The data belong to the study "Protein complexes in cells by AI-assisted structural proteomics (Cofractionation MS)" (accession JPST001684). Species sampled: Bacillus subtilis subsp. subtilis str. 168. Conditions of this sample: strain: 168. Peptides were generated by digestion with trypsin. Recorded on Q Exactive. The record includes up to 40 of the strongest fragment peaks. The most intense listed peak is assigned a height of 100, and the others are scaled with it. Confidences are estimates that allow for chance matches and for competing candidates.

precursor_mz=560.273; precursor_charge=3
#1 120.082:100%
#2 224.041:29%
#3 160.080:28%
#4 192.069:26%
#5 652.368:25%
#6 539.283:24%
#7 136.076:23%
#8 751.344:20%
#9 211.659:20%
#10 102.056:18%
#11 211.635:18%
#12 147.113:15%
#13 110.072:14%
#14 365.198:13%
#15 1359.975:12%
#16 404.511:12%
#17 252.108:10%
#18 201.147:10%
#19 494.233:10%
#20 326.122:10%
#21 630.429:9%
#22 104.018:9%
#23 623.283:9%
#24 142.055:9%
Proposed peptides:
- HNLEEQFEIYTQK, probability 0.99
Formula: C75H111N19O25
Monoisotopic mass: 1677.7999 Da
Matched intensity: 59%
Bonds covered: 8 of 12
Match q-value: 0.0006
Source protein: Pyruvate dehydrogenase E1 component subunit alpha (pdhA, P21881)
Location: 356-368
Taxon: Bacillus subtilis
Order not fixed by the main ion series: H1-N2, F7-E8, Y10-Q12
Assigned peaks: 147.113 = y1+; 539.283 = y4+; 652.368 = y5+; 252.108 = b2+; 365.198 = b3+; 494.233 = b4+; 623.283 = b5+; 751.344 = b6+; 102.056 = immonium E; 110.072 = immonium H; 120.082 = immonium F; 136.076 = immonium Y